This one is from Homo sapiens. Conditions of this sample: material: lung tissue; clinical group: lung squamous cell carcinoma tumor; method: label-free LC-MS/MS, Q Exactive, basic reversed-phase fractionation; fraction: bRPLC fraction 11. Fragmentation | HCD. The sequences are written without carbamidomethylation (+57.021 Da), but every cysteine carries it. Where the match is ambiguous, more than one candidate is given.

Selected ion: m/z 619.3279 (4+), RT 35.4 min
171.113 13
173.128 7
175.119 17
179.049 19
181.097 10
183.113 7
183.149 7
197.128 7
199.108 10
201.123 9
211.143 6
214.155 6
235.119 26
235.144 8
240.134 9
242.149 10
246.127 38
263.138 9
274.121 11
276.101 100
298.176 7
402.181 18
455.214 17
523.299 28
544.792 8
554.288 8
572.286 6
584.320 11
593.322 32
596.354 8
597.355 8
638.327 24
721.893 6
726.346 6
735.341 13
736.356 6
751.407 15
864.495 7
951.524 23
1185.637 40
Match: CLQIGYPTVASVPHSIIN(+0.98)GYKR
How sure: 0.99
Modifications: deamidation on N18; Elemental formula: C111H176N30O32S; Calculated mass: 2473.2788 Da; Precursor mass error: +1.5 ppm; Backbone bonds with an ion: 12 of 21; Species: Homo sapiens; Precursor neutral mass: 2473.282 Da; Stretches of unproven order: C1-L2, I4-G5, Y6-V9, A10-V12, G19-K21
Annotated peaks:
171.11	IG internal
173.13	TV-CO internal
175.12	y1
181.10	PT-H2O internal
183.11	TV-H2O internal
197.13	VP internal
199.11	PT internal
201.12	TV internal
214.16	LQ-CO internal
235.12	PH internal
242.15	LQ internal
246.13	a2
274.12	b2
298.18	PTV internal
402.18	b3
523.30	y4
544.79	y9²⁺
572.29	b5
584.32	y10-H2O²⁺
593.32	y10²⁺
638.33	y5
721.89	y13²⁺
751.41	y6
864.50	y7
951.52	y8
1185.64	y10